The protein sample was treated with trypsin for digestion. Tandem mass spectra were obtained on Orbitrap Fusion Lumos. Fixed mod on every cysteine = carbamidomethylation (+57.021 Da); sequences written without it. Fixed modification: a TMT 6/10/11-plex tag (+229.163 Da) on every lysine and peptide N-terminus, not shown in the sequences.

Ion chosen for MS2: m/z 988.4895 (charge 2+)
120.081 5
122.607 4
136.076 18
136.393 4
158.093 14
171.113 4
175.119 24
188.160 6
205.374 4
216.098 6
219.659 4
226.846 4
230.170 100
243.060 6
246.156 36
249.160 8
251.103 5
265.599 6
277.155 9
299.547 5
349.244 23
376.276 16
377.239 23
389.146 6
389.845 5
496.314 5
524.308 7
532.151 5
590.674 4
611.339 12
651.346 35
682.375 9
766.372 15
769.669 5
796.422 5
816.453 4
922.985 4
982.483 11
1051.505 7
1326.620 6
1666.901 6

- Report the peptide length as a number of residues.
  15 amino acid residues.

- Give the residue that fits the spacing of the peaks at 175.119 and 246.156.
  Observed 71.037, residue mass 71.037, matched to alanine (A).

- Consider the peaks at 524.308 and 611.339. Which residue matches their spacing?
  The gap comes to 87.031. The residue that fits is serine (S), residue mass 87.032.

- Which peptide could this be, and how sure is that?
  * FFSANEGLDDYLEAR [99%]

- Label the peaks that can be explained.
  230.170: intact tag
246.156: y2+
651.346: y5+
175.119: y1+
377.239: b1+
349.244: a1+
136.076: Y immonium
766.372: y6+
158.093: y1-NH3+
611.339: b3+
982.483: b7+
277.155: internal YL
682.375: b4+
249.160: internal YL-CO
1051.505: y9+
524.308: b2+
796.422: b5+
120.081: F immonium
496.314: a2+
171.113: internal GL

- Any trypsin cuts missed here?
  Missed cleavages: none.

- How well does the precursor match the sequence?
  That is an error of +6.0 ppm, since the calculated m/z is 988.4836.

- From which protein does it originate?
  Transmembrane protein 151A (Tmem151a, Q6GQT5), residues 242 to 256.